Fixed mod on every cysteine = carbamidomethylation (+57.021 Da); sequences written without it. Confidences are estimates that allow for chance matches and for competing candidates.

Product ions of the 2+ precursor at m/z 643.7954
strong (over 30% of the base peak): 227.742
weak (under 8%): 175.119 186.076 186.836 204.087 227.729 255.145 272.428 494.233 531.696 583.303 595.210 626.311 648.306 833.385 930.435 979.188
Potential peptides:
* GGAGGGPGGAGGGSSQR (good, 90%)
Modified residues: none; Calculated monoisotopic mass: 1285.5759 Da; Precursor mass error: +0.2 ppm; Explained intensity: 15%; Bonds covered: 5 of 16
Ions assigned: y(7) at 648.306, y(10) at 833.385, y(11) at 930.435, y(1) at 175.119, y(12)(2+) at 494.233

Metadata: Protease for the digest: trypsin. The fragmentation method was HCD.